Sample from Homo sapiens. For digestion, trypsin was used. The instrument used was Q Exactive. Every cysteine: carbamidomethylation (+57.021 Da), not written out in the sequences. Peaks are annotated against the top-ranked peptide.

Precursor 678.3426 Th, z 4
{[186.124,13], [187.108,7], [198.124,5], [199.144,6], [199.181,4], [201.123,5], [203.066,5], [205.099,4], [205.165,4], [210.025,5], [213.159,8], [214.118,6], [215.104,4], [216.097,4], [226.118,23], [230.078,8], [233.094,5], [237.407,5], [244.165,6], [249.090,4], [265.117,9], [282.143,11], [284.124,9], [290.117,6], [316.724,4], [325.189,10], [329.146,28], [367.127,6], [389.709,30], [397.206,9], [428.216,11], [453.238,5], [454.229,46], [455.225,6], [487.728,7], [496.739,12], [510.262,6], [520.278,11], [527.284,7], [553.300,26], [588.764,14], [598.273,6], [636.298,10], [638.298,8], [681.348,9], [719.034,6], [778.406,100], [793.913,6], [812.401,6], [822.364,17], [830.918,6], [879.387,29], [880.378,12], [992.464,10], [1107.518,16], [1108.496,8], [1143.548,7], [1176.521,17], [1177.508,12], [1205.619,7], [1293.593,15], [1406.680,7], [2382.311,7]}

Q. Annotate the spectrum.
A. [(397.206, "y3"), (454.229, "y4"), (553.300, "y5"), (681.348, "y6"), (778.406, "y7"), (389.709, "y7++"), (1205.619, "y11"), (282.143, "b2"), (636.298, "b5"), (822.364, "b7"), (879.387, "b8"), (992.464, "b9"), (496.739, "b9++"), (1293.593, "b12"), (1406.680, "b13"), (265.117, "b2-NH3"), (487.728, "b9-H2O++"), (1176.521, "b11-H2O"), (1177.508, "b11-NH3"), (588.764, "b11-H2O++"), (638.298, "b12-H2O++"), (793.913, "b15-H2O++"), (186.124, "internal-NV-CO"), (187.108, "internal-SV"), (198.124, "internal-PQ-CO"), (199.144, "internal-VV"), (203.066, "internal-DS"), (213.159, "internal-VI"), (214.118, "internal-NV"), (215.104, "internal-VD"), (226.118, "internal-PQ"), (230.078, "internal-DN"), (325.189, "internal-VPQ"), (329.146, "internal-QEA"), (428.216, "internal-VVDN")]

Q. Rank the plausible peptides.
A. DR[Label:13C(6)15N(4)]PQEADGIDSVIVVDNVPQVGPDR[Label:13C(6)15N(4)]
Confidence: 0.99

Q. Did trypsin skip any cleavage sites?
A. No site was missed.

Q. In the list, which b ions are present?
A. b2, b5, b7, b8, b9, b12 and b13.

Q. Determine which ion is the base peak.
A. The m/z 778.406 peak is y7, meaning the last 7 residues (PQVGPDR), charge 1+.